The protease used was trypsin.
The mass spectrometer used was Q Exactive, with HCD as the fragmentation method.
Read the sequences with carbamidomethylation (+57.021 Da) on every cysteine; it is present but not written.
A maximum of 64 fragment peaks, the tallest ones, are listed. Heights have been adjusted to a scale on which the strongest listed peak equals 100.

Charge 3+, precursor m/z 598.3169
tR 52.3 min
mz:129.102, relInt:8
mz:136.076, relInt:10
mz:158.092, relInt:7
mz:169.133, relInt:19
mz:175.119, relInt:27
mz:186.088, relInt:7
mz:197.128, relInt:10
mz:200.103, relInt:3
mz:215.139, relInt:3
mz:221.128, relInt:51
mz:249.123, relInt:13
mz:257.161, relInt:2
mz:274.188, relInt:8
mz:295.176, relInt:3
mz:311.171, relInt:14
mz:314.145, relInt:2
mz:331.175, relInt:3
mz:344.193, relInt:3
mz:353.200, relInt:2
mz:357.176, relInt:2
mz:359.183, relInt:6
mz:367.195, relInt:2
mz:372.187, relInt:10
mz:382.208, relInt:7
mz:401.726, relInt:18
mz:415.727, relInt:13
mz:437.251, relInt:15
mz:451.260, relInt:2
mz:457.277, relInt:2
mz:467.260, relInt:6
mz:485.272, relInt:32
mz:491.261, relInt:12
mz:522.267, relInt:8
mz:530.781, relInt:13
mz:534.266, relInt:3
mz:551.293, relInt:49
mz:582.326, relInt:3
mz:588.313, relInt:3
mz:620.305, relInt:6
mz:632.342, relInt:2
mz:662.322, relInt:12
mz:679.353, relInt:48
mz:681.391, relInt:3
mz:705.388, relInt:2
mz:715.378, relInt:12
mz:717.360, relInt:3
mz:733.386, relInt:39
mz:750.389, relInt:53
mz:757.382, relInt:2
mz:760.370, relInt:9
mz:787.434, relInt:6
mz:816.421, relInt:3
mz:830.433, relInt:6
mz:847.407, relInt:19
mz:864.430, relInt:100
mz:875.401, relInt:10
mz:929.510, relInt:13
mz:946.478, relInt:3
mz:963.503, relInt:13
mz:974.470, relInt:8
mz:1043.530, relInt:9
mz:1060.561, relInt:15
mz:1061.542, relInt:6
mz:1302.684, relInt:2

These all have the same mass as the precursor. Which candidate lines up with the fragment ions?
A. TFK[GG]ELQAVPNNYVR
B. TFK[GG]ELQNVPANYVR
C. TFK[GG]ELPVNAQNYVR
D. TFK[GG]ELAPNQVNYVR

C

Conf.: confident, 99%
Peak labels:
- imm Y, 136.076
- y1-NH3, 158.092
- int PV-CO, 169.133
- y1, 175.119
- int NA, 186.088
- int PV, 197.128
- int AQ, 200.103
- a2, 221.128
- b2, 249.123
- y2-NH3, 257.161
- y2, 274.188
- int PVN, 311.171
- int NAQ, 314.145
- int K[GG]E-CO, 344.193
- b5^2+, 367.195
- int K[GG]E, 372.187
- int PVNA, 382.208
- b6^2+, 415.727
- y3, 437.251
- int K[GG]EL-H2O, 467.260
- int K[GG]EL, 485.272
- b3, 491.261
- y9-NH3^2+, 522.267
- y9^2+, 530.781
- y4-NH3, 534.266
- y4, 551.293
- int K[GG]ELP, 582.326
- b4, 620.305
- int FK[GG]EL, 632.342
- y5-NH3, 662.322
- y5, 679.353
- a5, 705.388
- b5-H2O, 715.378
- b5, 733.386
- y6, 750.389
- y7-NH3, 847.407
- y7, 864.430
- b7, 929.510
- y8-NH3, 946.478
- y8, 963.503
- y9-NH3, 1043.530
- y9, 1060.561
- y11, 1302.684